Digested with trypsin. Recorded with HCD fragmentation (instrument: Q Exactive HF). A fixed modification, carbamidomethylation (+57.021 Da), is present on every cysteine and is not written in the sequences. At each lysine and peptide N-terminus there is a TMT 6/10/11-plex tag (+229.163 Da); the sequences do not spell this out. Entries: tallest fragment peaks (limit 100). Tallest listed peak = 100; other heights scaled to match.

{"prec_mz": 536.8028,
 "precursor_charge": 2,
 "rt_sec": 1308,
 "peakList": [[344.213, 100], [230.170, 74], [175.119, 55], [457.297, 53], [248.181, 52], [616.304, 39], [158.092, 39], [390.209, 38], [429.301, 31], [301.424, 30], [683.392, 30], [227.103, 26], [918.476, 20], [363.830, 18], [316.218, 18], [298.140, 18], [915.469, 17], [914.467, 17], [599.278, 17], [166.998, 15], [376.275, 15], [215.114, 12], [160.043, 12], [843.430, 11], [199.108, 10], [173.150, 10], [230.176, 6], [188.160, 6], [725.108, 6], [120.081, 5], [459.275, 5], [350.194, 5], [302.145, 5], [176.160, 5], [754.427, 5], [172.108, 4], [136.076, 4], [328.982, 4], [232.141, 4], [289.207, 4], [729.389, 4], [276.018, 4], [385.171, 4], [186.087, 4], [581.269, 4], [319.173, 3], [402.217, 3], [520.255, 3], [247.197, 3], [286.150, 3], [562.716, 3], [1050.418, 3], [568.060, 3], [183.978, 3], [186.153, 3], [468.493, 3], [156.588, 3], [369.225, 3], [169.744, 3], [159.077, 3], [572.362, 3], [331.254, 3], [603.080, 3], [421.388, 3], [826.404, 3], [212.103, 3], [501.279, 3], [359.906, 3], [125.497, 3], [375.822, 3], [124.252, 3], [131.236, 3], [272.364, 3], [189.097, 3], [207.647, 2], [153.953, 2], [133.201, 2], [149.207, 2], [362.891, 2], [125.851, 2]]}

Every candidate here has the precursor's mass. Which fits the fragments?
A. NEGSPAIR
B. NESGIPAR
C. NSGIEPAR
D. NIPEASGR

D, sequence NIPEASGR. Tally of matched b and y ions: 3 for A, 3 for B, 3 for C and 10 for D.

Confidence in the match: very strong
Fragment matches: b1+ 344.21 | whole tag 230.17 | y1+ 175.12 | b2+ 457.30 | y6+ 616.30 | y1-NH3+ 158.09 | y4+ 390.21 | a2+ 429.30 | b4+ 683.39 | PE internal 227.10 | a1+ 316.22 | PEA internal 298.14 | y6-NH3+ 599.28 | y2-NH3+ 215.11 | PE-CO internal 199.11 | y3-NH3+ 302.15 | b5+ 754.43 | y2+ 232.14 | y7+ 729.39 | PEAS internal 385.17 | y3+ 319.17 | AS internal 159.08